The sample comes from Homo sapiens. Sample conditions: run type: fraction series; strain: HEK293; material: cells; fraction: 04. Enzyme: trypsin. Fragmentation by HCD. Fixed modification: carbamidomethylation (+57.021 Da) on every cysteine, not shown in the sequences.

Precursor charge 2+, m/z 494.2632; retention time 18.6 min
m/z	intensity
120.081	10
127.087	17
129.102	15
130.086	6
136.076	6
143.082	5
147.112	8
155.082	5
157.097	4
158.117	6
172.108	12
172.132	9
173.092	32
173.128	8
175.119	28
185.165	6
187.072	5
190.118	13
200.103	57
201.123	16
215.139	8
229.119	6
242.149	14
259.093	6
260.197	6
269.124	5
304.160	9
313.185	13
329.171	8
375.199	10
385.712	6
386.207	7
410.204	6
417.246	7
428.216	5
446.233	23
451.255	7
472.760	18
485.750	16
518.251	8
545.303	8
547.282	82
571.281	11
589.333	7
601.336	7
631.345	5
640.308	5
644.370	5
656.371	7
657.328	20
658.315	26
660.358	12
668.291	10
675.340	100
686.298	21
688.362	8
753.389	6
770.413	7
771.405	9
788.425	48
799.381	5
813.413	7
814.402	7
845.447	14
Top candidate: [Carbamyl]-GVLQTAAER
Est. probability: 99%
Mods: carbamylation on the N-terminus | Chemical formula: C40H70N14O15 | Intensity explained: 61% | From protein: Gem-associated protein 5 (GEMIN5, Q8TEQ6) | Location: 934-942 | Organism: Homo sapiens | Measured neutral mass: 986.512 Da | Order not fixed by the main ion series: G1-V2
Ion assignments: 143.08 -> int. AA | 155.08 -> int. TA-H2O | 172.11 -> a2+ | 173.09 -> int. TA | 175.12 -> y1+ | 200.10 -> b2+ | 242.15 -> int. LQ | 304.16 -> y2+ | 313.19 -> b3+ | 329.17 -> y6-H2O++ | 375.20 -> y3+ | 385.71 -> y7-H2O++ | 386.21 -> y7-NH3++ | 446.23 -> y4+ | 485.75 -> precursor-NH3++ | 547.28 -> y5+ | 657.33 -> y6-H2O+ | 658.32 -> y6-NH3+ | 675.34 -> y6+ | 770.41 -> y7-H2O+ | 771.41 -> y7-NH3+ | 788.43 -> y7+ | 813.41 -> b8+